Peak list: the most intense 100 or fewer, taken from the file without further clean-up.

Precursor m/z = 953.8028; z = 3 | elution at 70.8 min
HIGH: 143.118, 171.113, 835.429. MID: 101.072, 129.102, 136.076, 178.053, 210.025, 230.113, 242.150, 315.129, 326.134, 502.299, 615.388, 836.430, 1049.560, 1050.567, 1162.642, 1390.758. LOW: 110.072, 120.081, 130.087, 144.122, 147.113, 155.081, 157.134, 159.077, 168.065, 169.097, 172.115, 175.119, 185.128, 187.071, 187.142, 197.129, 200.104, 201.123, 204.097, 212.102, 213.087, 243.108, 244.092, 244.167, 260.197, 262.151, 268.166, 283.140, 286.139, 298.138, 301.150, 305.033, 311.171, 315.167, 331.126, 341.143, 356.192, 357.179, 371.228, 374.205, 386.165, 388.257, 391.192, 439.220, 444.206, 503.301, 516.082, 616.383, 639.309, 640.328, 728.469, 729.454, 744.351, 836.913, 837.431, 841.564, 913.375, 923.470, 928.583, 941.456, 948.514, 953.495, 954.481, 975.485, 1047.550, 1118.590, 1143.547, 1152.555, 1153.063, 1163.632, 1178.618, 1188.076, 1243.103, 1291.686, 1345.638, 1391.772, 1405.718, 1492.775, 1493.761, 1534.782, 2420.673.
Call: AVADQATQNN[+0.9840]SSHGSPDSYSLLLNQLK [speculative, 35%]; else AVADQATQN[+0.9840]NSSHGSPDSYSLLLNQLK [speculative, 25%]; else AVADQATQ[+0.9840]NNSSHGSPDSYSLLLNQLK [speculative, 20%]; else AVADQATQNNSSHGSPDSYSLLLNQLK selected as M+1 [speculative, 10%]
Protein match: Unconventional myosin-Vb (MYO5B, Q9ULV0)
Location: 1222-1248
Precursor neutral mass: 2858.387 Da
Labelled peaks (top candidate): 101.072 imm(Q) | 110.072 imm(H) | 129.102 y1-18 | 130.087 y1-17 | 136.076 imm(Y) | 143.118 a2 | 144.122 a2 iso1 | 147.113 y1 | 171.113 b2 | 172.115 b2 iso1 | 242.150 b3 | 260.197 y2 | 283.140 int(QAT-18) | 286.139 int(VAD) | 301.150 int(QAT) | 315.129 int(ADQ) | 356.192 int(LNQ) | 357.179 b4 | 371.228 y3-17 | 386.165 int(ADQA) | 388.257 y3 | 502.299 y4 | 503.301 y4 iso1 | 615.388 y5 | 639.309 b7-18 | 728.469 y6 | 923.470 y17(2+) | 928.583 y8 | 1143.547 y21-18(2+) | 1152.555 y21(2+) | 1153.063 y21(2+) iso1 | 1188.076 y22(2+) | 1243.103 y23-18(2+) | 1390.758 y12 | 1391.772 y12 iso1

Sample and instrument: In terms of species, the sample is from Homo sapiens. The sample: material: colon tissue; method: LC-MS/MS, Q Exactive HF. Digestion was done with trypsin. Fragmented using HCD.